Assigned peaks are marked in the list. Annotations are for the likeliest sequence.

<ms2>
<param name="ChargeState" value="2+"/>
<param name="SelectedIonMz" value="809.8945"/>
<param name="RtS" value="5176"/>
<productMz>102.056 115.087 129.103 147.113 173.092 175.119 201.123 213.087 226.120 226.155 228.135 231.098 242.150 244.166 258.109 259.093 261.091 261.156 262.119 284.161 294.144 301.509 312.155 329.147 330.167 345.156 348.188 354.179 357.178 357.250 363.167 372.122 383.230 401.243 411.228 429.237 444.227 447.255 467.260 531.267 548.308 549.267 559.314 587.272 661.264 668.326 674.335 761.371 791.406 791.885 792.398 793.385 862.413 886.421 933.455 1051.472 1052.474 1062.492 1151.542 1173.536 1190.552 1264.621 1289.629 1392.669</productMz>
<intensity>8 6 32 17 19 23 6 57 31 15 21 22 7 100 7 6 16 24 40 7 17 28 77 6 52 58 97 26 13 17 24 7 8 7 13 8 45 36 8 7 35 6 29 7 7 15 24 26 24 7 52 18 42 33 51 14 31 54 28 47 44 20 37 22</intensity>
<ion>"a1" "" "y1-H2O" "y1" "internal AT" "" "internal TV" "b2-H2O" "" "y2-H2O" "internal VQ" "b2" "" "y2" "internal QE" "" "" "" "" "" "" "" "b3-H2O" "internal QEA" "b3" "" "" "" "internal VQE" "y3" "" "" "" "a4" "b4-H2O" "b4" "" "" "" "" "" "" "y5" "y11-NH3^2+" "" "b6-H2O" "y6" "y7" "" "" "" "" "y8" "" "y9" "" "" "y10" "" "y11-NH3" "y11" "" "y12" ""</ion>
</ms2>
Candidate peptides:
1. ETVVQEATSN[+0.9840]SDIPK: 99%
Modified residues: deamidation on N10
Chemical formula: C67H111N17O29
Monoisotopic mass: 1617.7734 Da
Error: +0.7 ppm
Share of listed intensity explained: 52%
Bond coverage: 12 of 14
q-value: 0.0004
Taxon: Gallus gallus
Order not shown by the fragments: E1-T2, S11-D12

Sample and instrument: Digestion protease: trypsin. Which instrument and fragmentation? Q Exactive and HCD.